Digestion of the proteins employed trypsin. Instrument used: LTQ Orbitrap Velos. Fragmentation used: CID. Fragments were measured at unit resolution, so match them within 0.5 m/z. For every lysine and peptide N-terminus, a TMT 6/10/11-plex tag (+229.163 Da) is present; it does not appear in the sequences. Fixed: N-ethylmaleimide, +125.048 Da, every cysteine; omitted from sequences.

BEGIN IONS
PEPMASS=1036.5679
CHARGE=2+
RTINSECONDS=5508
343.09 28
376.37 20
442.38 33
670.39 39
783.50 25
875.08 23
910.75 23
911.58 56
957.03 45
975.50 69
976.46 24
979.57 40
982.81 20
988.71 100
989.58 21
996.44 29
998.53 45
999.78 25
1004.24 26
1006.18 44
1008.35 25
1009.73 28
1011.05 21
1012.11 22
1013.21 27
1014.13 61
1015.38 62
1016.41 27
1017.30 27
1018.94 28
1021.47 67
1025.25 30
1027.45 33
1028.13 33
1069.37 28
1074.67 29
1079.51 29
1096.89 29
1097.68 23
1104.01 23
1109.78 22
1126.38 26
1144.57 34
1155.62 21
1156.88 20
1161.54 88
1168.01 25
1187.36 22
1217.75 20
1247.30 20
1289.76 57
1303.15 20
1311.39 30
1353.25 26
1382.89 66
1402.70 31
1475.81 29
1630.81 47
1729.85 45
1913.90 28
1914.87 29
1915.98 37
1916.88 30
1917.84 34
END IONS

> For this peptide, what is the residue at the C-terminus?
K, lysine.

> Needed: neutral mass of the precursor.
With 1.00728 as the proton mass, (m/z − 1.00728) × 2 = 2071.121 Da.

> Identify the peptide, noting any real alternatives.
LVCLQSVCNSGLK [99%]

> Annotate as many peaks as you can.
  376.37 y1
  442.38 b2
  670.39 b3
  783.50 b4
  911.58 b5
  975.50 y6
  976.46 y6 iso1
  998.53 b6
  1027.45 parent-H2O^2
  1074.67 y7
  1079.51 b7-H2O
  1144.57 y8-NH3
  1161.54 y8
  1289.76 y9
  1402.70 y10
  1630.81 y11
  1729.85 y12

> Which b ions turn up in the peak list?
b2, b3, b4, b5 and b6.

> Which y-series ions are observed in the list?
y1, y6, y7, y8, y9, y10, y11 and y12.

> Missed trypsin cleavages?
It has none.

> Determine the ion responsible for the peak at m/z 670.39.
m/z: 670.39 | Ion: b3 | Description: the first 3 residues (LVC), charge 1+